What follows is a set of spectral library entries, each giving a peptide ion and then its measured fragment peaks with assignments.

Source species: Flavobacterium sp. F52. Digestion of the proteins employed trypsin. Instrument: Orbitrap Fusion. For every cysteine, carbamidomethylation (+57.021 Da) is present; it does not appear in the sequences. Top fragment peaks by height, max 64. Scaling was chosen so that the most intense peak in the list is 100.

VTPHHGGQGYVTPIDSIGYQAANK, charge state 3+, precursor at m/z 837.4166
261.157,5 (y2)
403.227,8 (y4)
436.208,4 (b9(2+))
467.216,3
496.236,4
503.746,16
509.237,3 (b10-17(2+))
517.741,35 (b10(2+))
553.282,11
558.771,4 (b11-17(2+))
559.256,4
567.275,55 (b11(2+))
595.787,7
599.788,4
603.803,8
608.794,36 (b12-18(2+))
617.798,97 (b12(2+))
630.318,3 (y12-17(2+))
630.816,4 (y12-17(2+)+i)
638.827,100 (y12(2+))
644.312,6
657.316,6 (b13-18(2+))
657.823,8 (b13-17(2+))
666.326,7 (b13(2+))
667.340,4
671.303,4
680.841,3 (y13-17(2+))
689.350,40 (y13(2+))
694.352,7 (y6)
695.346,6
709.366,6
722.864,21 (b14(2+))
751.371,57 (y7)
771.049,10
771.871,6 (b15-17(2+))
780.382,11 (b15(2+))
780.881,15 (b15(2+)+i)
781.857,3
814.894,9 (b16-18(2+))
822.742,4
823.895,11 (b16(2+))
824.399,18 (b16(2+)+i)
831.410,17 (precursor-18(3+))
839.370,4
839.379,6
864.454,15 (y8)
867.465,4
871.424,15 (b9)
871.940,9 (b17-17(2+))
880.440,11 (b17(2+))
908.960,4 (b18(2+))
909.449,4
951.483,17 (y9)
990.482,4 (b19(2+))
1034.478,15 (b10)
1055.515,9
1066.513,19 (y10)
1090.029,4 (b21(2+))
1126.552,4
1133.547,15 (b11)
1155.570,6 (y22(2+))
1216.590,6 (b12-18)
1234.590,19 (b12)
1276.653,26 (y12)
Certainty: confident

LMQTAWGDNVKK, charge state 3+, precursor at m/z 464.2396
217.140,6
230.116,4
275.208,3 (y2)
275.226,3
283.143,8
284.141,3
287.097,5 (internal-GDN)
301.150,4 (internal-QTA)
358.177,4
361.152,4 (internal-MQT)
373.191,5 (b3)
374.274,4 (y3)
386.165,3 (internal-GDNV)
414.182,7
415.214,12 (y7-17(2+))
423.727,11 (y7(2+))
432.187,3 (internal-MQTA)
441.223,3
442.172,3
442.207,9
456.226,5 (b4-18)
458.221,3
459.243,7 (y8(2+))
470.201,5
473.180,4
474.236,4 (b4)
480.247,2
482.241,3
488.316,15 (y4)
500.762,4 (y9-18(2+))
509.767,19 (y9(2+))
517.284,4
522.304,7
527.222,7
543.265,3
544.252,3
545.260,4
555.216,5
555.784,4
556.277,8
564.789,43 (y10-18(2+))
572.246,8
573.794,16 (y10(2+))
600.254,3
603.341,12 (y5)
621.802,9
630.310,4 (y11-18(2+))
630.807,5 (y11-17(2+))
639.317,16 (y11(2+))
643.342,4 (y6-17)
660.365,100 (y6)
672.368,3
683.313,3
698.348,4
700.333,3
755.305,5
828.432,2 (y7-18)
829.422,4 (y7-17)
846.445,49 (y7)
854.375,5
856.362,2
917.483,27 (y8)
1001.505,3 (y9-17)
1018.526,24 (y9)
Certainty: confident

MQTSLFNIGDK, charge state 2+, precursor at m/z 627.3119
260.107,11 (b2)
319.162,17 (y3)
361.153,10 (b3)
385.132,6
385.209,5
388.289,7
432.245,13 (y4)
517.338,6
518.301,17
520.281,9
523.286,11
529.281,6
543.783,7
544.281,8
544.285,10
546.284,22 (y5)
547.294,6
552.787,18 (y10-18(2+))
553.287,24 (y10-17(2+))
556.288,6
561.789,8 (y10(2+))
564.282,6
565.286,7
570.293,7
571.301,10
571.832,11
577.336,5
593.371,7
596.275,7
596.293,9
609.797,16
613.291,10
618.306,20 (precursor-18(2+))
618.803,28 (precursor-17(2+))
619.314,20
622.357,10
629.001,18
629.826,5
631.386,37
637.322,8
646.373,9
653.672,7
676.378,9
693.354,49 (y6)
697.348,15
707.375,17
730.455,22
739.446,8
740.452,9
759.460,16
764.392,7
800.397,18
806.444,21 (y7)
810.430,6
821.912,7
829.398,7
831.477,6
886.464,7
893.470,56 (y8)
994.518,100 (y9)
1003.530,15
1074.565,9
1085.524,17
1105.565,8 (y10-17)
Certainty: confident

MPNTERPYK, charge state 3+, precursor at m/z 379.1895
235.085,3
282.144,2
303.212,8
311.668,3
320.674,3
329.680,62
354.200,3
358.188,4
360.230,2
363.188,4
367.858,2
371.197,5
371.229,8
388.254,6
397.212,4 (y6(2+))
399.212,3
402.204,3
407.227,2 (y3)
407.237,3
414.244,2
415.225,2
415.713,3
417.223,3 (internal-RPY)
429.704,5
432.256,27
445.227,3 (y7-18(2+))
446.223,2
450.268,2
454.234,8 (y7(2+))
457.247,11
480.731,2
484.237,3
484.281,2
484.305,3
493.743,3
494.246,4 (y8-17(2+))
495.262,3
501.237,2 (internal-NTER)
501.263,3
501.335,7
502.761,16 (y8(2+))
512.295,2
543.288,8
544.271,8
558.301,2
561.243,3
561.297,100
563.330,6 (y4)
598.296,5 (internal-PNTER)
598.367,8
612.366,3
613.362,4
630.378,13
641.325,3
643.343,2
657.299,2
658.350,62
692.370,7 (y5)
713.394,3
763.346,2
779.363,5
793.418,26 (y6)
890.432,8 (y7-17)
907.460,30 (y7)
Certainty: confident

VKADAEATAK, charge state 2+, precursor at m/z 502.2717
228.172,2 (b2)
299.212,2 (b3)
316.113,1 (internal-DAE)
319.199,4 (y3)
367.166,1
387.147,2 (internal-ADAE)
390.236,3 (y4)
414.232,3 (b4)
430.727,1
435.717,2
443.730,1 (y9-18(2+))
444.226,3 (y9-17(2+))
452.738,51 (y9(2+))
458.189,3
473.785,2
478.290,1
484.764,3
493.268,5 (precursor-18(2+))
493.764,5 (precursor-17(2+))
493.791,1
494.248,2
519.276,3 (y5)
532.245,1
541.222,3
551.204,1
566.323,1
585.269,1
586.284,1
590.309,10 (y6)
592.307,1
612.257,1
614.289,1
614.307,2
614.314,1 (b6)
630.271,2
687.326,2 (y7-18)
705.339,26 (y7)
732.353,2
758.368,4 (y8-18)
776.375,100 (y8)
786.399,1 (b8)
840.435,2
904.471,6 (y9)
905.467,6 (y9+i)
906.485,1
Certainty: confident